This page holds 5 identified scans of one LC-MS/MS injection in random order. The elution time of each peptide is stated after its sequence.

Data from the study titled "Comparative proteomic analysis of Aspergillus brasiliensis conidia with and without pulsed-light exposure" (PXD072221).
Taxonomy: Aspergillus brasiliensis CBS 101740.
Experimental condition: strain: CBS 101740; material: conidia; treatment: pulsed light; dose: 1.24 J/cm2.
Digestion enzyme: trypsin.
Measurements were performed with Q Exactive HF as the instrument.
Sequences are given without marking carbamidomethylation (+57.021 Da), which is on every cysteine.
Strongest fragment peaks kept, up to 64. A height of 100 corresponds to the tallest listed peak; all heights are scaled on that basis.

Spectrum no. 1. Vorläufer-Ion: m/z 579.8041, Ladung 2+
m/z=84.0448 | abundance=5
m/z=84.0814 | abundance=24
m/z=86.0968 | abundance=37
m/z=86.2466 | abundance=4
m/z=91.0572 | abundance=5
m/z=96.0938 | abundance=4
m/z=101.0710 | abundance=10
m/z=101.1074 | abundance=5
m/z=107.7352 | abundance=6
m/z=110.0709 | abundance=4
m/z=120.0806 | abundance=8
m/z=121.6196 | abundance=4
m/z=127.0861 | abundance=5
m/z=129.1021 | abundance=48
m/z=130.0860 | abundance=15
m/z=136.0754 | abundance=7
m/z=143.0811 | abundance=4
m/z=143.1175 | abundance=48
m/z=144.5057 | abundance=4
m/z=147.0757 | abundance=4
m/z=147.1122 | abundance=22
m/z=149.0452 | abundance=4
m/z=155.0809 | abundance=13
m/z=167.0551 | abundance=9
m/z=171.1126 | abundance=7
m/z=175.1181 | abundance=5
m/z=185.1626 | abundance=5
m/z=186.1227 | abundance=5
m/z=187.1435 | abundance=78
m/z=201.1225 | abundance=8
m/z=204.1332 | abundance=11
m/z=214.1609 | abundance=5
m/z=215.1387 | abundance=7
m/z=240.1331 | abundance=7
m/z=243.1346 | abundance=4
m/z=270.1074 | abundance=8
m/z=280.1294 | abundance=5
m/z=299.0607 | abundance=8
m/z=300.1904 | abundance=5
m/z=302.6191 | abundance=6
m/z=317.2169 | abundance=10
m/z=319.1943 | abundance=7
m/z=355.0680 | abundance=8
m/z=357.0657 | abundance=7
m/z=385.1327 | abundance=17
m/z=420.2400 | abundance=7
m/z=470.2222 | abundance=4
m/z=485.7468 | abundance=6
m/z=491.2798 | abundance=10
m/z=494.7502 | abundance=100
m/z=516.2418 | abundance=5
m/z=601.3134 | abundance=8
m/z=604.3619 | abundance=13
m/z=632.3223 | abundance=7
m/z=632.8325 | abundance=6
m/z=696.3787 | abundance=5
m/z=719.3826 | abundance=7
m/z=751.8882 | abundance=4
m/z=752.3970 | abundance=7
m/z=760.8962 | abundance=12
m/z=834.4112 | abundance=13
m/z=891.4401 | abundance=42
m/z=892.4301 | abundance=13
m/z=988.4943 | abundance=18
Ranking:
1) GLPGDDLATTAK [99%]
Interpreted peaks:
m/z=84.0448 | abundance=5 | ann=n/a
m/z=84.0814 | abundance=24 | ann=imm K-NH3
m/z=86.0968 | abundance=37 | ann=imm L/I
m/z=86.2466 | abundance=4 | ann=n/a
m/z=91.0572 | abundance=5 | ann=n/a
m/z=96.0938 | abundance=4 | ann=n/a
m/z=101.0710 | abundance=10 | ann=n/a
m/z=101.1074 | abundance=5 | ann=imm K
m/z=107.7352 | abundance=6 | ann=n/a
m/z=110.0709 | abundance=4 | ann=n/a
m/z=120.0806 | abundance=8 | ann=n/a
m/z=121.6196 | abundance=4 | ann=n/a
m/z=127.0861 | abundance=5 | ann=PG-CO internal
m/z=129.1021 | abundance=48 | ann=y1-H2O
m/z=130.0860 | abundance=15 | ann=y1-NH3
m/z=136.0754 | abundance=7 | ann=n/a
m/z=143.0811 | abundance=4 | ann=n/a
m/z=143.1175 | abundance=48 | ann=a2
m/z=144.5057 | abundance=4 | ann=n/a
m/z=147.0757 | abundance=4 | ann=n/a
m/z=147.1122 | abundance=22 | ann=y1
m/z=149.0452 | abundance=4 | ann=n/a
m/z=155.0809 | abundance=13 | ann=PG internal
m/z=167.0551 | abundance=9 | ann=n/a
m/z=171.1126 | abundance=7 | ann=b2
m/z=175.1181 | abundance=5 | ann=n/a
m/z=185.1626 | abundance=5 | ann=n/a
m/z=186.1227 | abundance=5 | ann=n/a
m/z=187.1435 | abundance=78 | ann=n/a
m/z=201.1225 | abundance=8 | ann=y2-NH3
m/z=204.1332 | abundance=11 | ann=n/a
m/z=214.1609 | abundance=5 | ann=n/a
m/z=215.1387 | abundance=7 | ann=n/a
m/z=240.1331 | abundance=7 | ann=n/a
m/z=243.1346 | abundance=4 | ann=n/a
m/z=270.1074 | abundance=8 | ann=PGD internal
m/z=280.1294 | abundance=5 | ann=n/a
m/z=299.0607 | abundance=8 | ann=n/a
m/z=300.1904 | abundance=5 | ann=n/a
m/z=302.6191 | abundance=6 | ann=n/a
m/z=317.2169 | abundance=10 | ann=n/a
m/z=319.1943 | abundance=7 | ann=y3
m/z=355.0680 | abundance=8 | ann=n/a
m/z=357.0657 | abundance=7 | ann=n/a
m/z=385.1327 | abundance=17 | ann=PGDD internal
m/z=420.2400 | abundance=7 | ann=y4
m/z=470.2222 | abundance=4 | ann=n/a
m/z=485.7468 | abundance=6 | ann=y10-H2O++
m/z=491.2798 | abundance=10 | ann=y5
m/z=494.7502 | abundance=100 | ann=y10++
m/z=516.2418 | abundance=5 | ann=n/a
m/z=601.3134 | abundance=8 | ann=n/a
m/z=604.3619 | abundance=13 | ann=y6
m/z=632.3223 | abundance=7 | ann=n/a
m/z=632.8325 | abundance=6 | ann=n/a
m/z=696.3787 | abundance=5 | ann=n/a
m/z=719.3826 | abundance=7 | ann=y7
m/z=751.8882 | abundance=4 | ann=n/a
m/z=752.3970 | abundance=7 | ann=n/a
m/z=760.8962 | abundance=12 | ann=n/a
m/z=834.4112 | abundance=13 | ann=y8
m/z=891.4401 | abundance=42 | ann=y9
m/z=892.4301 | abundance=13 | ann=n/a
m/z=988.4943 | abundance=18 | ann=y10
Retention time: 34.3 min

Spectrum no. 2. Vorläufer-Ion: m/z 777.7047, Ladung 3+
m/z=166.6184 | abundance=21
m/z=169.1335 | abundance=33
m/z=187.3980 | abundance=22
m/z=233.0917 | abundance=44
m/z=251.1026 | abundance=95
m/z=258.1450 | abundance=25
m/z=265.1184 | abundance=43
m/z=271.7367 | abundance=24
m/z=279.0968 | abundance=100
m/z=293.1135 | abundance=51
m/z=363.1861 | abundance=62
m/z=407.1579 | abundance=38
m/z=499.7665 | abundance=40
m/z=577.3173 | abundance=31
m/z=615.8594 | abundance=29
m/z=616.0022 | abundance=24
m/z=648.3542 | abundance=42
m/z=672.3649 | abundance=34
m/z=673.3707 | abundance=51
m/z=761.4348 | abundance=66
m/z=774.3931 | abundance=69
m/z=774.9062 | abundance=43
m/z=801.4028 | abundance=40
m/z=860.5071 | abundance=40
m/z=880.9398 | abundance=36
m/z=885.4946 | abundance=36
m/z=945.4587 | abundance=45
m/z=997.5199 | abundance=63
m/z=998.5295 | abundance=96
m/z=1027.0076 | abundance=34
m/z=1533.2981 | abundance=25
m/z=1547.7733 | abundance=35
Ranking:
1) YDYENVDSDGANKVIATLSEK [99%]
Interpreted peaks:
m/z=166.6184 | abundance=21 | ann=n/a
m/z=169.1335 | abundance=33 | ann=n/a
m/z=187.3980 | abundance=22 | ann=n/a
m/z=233.0917 | abundance=44 | ann=n/a
m/z=251.1026 | abundance=95 | ann=a2
m/z=258.1450 | abundance=25 | ann=y2-H2O
m/z=265.1184 | abundance=43 | ann=YE-CO internal
m/z=271.7367 | abundance=24 | ann=n/a
m/z=279.0968 | abundance=100 | ann=b2
m/z=293.1135 | abundance=51 | ann=YE internal
m/z=363.1861 | abundance=62 | ann=y3
m/z=407.1579 | abundance=38 | ann=YEN internal
m/z=499.7665 | abundance=40 | ann=n/a
m/z=577.3173 | abundance=31 | ann=y5
m/z=615.8594 | abundance=29 | ann=y12++
m/z=616.0022 | abundance=24 | ann=n/a
m/z=648.3542 | abundance=42 | ann=y6
m/z=672.3649 | abundance=34 | ann=n/a
m/z=673.3707 | abundance=51 | ann=y13++
m/z=761.4348 | abundance=66 | ann=y7
m/z=774.3931 | abundance=69 | ann=y15++
m/z=774.9062 | abundance=43 | ann=n/a
m/z=801.4028 | abundance=40 | ann=n/a
m/z=860.5071 | abundance=40 | ann=y8
m/z=880.9398 | abundance=36 | ann=y17++
m/z=885.4946 | abundance=36 | ann=n/a
m/z=945.4587 | abundance=45 | ann=y18++
m/z=997.5199 | abundance=63 | ann=n/a
m/z=998.5295 | abundance=96 | ann=n/a
m/z=1027.0076 | abundance=34 | ann=y19++
m/z=1533.2981 | abundance=25 | ann=n/a
m/z=1547.7733 | abundance=35 | ann=y15
Retention time: 61.3 min

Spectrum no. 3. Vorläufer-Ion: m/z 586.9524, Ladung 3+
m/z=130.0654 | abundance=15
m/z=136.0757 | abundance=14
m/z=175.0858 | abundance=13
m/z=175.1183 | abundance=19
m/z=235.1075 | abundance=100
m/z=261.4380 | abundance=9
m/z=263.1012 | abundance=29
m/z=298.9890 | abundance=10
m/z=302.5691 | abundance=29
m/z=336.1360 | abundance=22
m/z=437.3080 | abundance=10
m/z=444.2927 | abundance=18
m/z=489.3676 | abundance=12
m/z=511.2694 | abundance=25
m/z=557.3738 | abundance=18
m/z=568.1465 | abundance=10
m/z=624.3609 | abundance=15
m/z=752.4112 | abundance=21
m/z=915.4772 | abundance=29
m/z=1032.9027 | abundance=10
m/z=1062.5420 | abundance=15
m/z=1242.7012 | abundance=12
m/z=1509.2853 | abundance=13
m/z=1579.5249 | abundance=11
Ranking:
1) DFVGMFFYQIAQHR [99%]
Interpreted peaks:
m/z=130.0654 | abundance=15 | ann=n/a
m/z=136.0757 | abundance=14 | ann=imm Y
m/z=175.0858 | abundance=13 | ann=n/a
m/z=175.1183 | abundance=19 | ann=y1
m/z=235.1075 | abundance=100 | ann=a2
m/z=261.4380 | abundance=9 | ann=n/a
m/z=263.1012 | abundance=29 | ann=b2
m/z=298.9890 | abundance=10 | ann=n/a
m/z=302.5691 | abundance=29 | ann=n/a
m/z=336.1360 | abundance=22 | ann=GMF internal
m/z=437.3080 | abundance=10 | ann=n/a
m/z=444.2927 | abundance=18 | ann=n/a
m/z=489.3676 | abundance=12 | ann=n/a
m/z=511.2694 | abundance=25 | ann=y4
m/z=557.3738 | abundance=18 | ann=n/a
m/z=568.1465 | abundance=10 | ann=n/a
m/z=624.3609 | abundance=15 | ann=y5
m/z=752.4112 | abundance=21 | ann=y6
m/z=915.4772 | abundance=29 | ann=y7
m/z=1032.9027 | abundance=10 | ann=n/a
m/z=1062.5420 | abundance=15 | ann=y8
m/z=1242.7012 | abundance=12 | ann=n/a
m/z=1509.2853 | abundance=13 | ann=n/a
m/z=1579.5249 | abundance=11 | ann=n/a
Retention time: 84.2 min

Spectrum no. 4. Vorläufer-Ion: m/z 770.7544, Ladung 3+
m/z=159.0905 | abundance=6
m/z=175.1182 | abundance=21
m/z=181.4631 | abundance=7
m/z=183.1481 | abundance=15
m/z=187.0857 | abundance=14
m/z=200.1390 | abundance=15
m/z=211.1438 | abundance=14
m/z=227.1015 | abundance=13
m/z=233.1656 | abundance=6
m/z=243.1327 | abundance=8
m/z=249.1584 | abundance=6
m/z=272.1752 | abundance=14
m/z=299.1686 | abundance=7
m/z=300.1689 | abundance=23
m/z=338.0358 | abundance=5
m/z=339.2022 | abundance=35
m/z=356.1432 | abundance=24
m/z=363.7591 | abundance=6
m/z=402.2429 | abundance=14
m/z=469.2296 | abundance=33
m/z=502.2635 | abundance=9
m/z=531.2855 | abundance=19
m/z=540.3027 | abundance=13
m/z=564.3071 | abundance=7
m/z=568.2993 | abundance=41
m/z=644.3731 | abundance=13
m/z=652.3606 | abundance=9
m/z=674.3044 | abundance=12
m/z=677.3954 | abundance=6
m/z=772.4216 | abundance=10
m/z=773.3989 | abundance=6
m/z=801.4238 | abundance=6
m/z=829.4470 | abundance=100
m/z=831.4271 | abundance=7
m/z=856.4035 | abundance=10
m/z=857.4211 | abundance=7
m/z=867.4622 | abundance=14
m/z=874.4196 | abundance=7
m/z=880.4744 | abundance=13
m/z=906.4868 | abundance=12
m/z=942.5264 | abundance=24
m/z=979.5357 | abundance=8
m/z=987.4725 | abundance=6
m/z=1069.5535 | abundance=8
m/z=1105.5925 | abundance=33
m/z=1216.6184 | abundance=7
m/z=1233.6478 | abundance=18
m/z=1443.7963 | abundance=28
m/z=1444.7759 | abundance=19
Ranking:
1) LWPEELVPIQYIGQLELNR [99%]
Interpreted peaks:
m/z=159.0905 | abundance=6 | ann=imm W
m/z=175.1182 | abundance=21 | ann=y1
m/z=181.4631 | abundance=7 | ann=n/a
m/z=183.1481 | abundance=15 | ann=PI-CO internal
m/z=187.0857 | abundance=14 | ann=n/a
m/z=200.1390 | abundance=15 | ann=n/a
m/z=211.1438 | abundance=14 | ann=PI internal
m/z=227.1015 | abundance=13 | ann=PE internal
m/z=233.1656 | abundance=6 | ann=n/a
m/z=243.1327 | abundance=8 | ann=EL internal
m/z=249.1584 | abundance=6 | ann=n/a
m/z=272.1752 | abundance=14 | ann=a2
m/z=299.1686 | abundance=7 | ann=IGQ internal
m/z=300.1689 | abundance=23 | ann=b2
m/z=338.0358 | abundance=5 | ann=n/a
m/z=339.2022 | abundance=35 | ann=PIQ internal
m/z=356.1432 | abundance=24 | ann=PEE internal
m/z=363.7591 | abundance=6 | ann=n/a
m/z=402.2429 | abundance=14 | ann=y3
m/z=469.2296 | abundance=33 | ann=PEEL internal
m/z=502.2635 | abundance=9 | ann=PIQY internal
m/z=531.2855 | abundance=19 | ann=y4
m/z=540.3027 | abundance=13 | ann=n/a
m/z=564.3071 | abundance=7 | ann=n/a
m/z=568.2993 | abundance=41 | ann=n/a
m/z=644.3731 | abundance=13 | ann=y5
m/z=652.3606 | abundance=9 | ann=n/a
m/z=674.3044 | abundance=12 | ann=n/a
m/z=677.3954 | abundance=6 | ann=n/a
m/z=772.4216 | abundance=10 | ann=y6
m/z=773.3989 | abundance=6 | ann=n/a
m/z=801.4238 | abundance=6 | ann=n/a
m/z=829.4470 | abundance=100 | ann=y7
m/z=831.4271 | abundance=7 | ann=n/a
m/z=856.4035 | abundance=10 | ann=n/a
m/z=857.4211 | abundance=7 | ann=n/a
m/z=867.4622 | abundance=14 | ann=b7
m/z=874.4196 | abundance=7 | ann=n/a
m/z=880.4744 | abundance=13 | ann=n/a
m/z=906.4868 | abundance=12 | ann=n/a
m/z=942.5264 | abundance=24 | ann=y8
m/z=979.5357 | abundance=8 | ann=n/a
m/z=987.4725 | abundance=6 | ann=n/a
m/z=1069.5535 | abundance=8 | ann=n/a
m/z=1105.5925 | abundance=33 | ann=y9
m/z=1216.6184 | abundance=7 | ann=y10-NH3
m/z=1233.6478 | abundance=18 | ann=y10
m/z=1443.7963 | abundance=28 | ann=y12
m/z=1444.7759 | abundance=19 | ann=n/a
Retention time: 87.1 min

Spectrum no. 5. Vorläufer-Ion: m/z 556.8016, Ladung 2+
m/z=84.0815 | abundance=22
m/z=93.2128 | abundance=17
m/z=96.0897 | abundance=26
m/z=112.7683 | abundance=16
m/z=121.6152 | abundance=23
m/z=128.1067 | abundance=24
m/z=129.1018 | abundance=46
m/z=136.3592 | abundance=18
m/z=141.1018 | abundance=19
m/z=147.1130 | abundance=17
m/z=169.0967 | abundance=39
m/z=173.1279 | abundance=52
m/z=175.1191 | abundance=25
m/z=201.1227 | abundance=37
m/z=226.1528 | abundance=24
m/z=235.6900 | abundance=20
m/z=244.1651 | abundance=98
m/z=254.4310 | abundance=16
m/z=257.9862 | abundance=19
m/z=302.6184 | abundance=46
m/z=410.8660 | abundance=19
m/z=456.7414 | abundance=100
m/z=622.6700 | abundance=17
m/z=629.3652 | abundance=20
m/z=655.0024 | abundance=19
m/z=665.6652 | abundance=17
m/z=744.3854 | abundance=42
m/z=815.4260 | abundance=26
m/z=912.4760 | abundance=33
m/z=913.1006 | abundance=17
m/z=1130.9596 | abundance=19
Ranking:
1) VTPADGQTVPK [99%]
Interpreted peaks:
m/z=84.0815 | abundance=22 | ann=imm K-NH3
m/z=93.2128 | abundance=17 | ann=n/a
m/z=96.0897 | abundance=26 | ann=n/a
m/z=112.7683 | abundance=16 | ann=n/a
m/z=121.6152 | abundance=23 | ann=n/a
m/z=128.1067 | abundance=24 | ann=n/a
m/z=129.1018 | abundance=46 | ann=y1-H2O
m/z=136.3592 | abundance=18 | ann=n/a
m/z=141.1018 | abundance=19 | ann=PA-CO internal
m/z=147.1130 | abundance=17 | ann=y1
m/z=169.0967 | abundance=39 | ann=PA internal
m/z=173.1279 | abundance=52 | ann=a2
m/z=175.1191 | abundance=25 | ann=n/a
m/z=201.1227 | abundance=37 | ann=b2
m/z=226.1528 | abundance=24 | ann=y2-H2O
m/z=235.6900 | abundance=20 | ann=n/a
m/z=244.1651 | abundance=98 | ann=y2
m/z=254.4310 | abundance=16 | ann=n/a
m/z=257.9862 | abundance=19 | ann=n/a
m/z=302.6184 | abundance=46 | ann=n/a
m/z=410.8660 | abundance=19 | ann=n/a
m/z=456.7414 | abundance=100 | ann=y9++
m/z=622.6700 | abundance=17 | ann=n/a
m/z=629.3652 | abundance=20 | ann=y6
m/z=655.0024 | abundance=19 | ann=n/a
m/z=665.6652 | abundance=17 | ann=n/a
m/z=744.3854 | abundance=42 | ann=y7
m/z=815.4260 | abundance=26 | ann=y8
m/z=912.4760 | abundance=33 | ann=y9
m/z=913.1006 | abundance=17 | ann=n/a
m/z=1130.9596 | abundance=19 | ann=n/a
Retention time: 14.4 min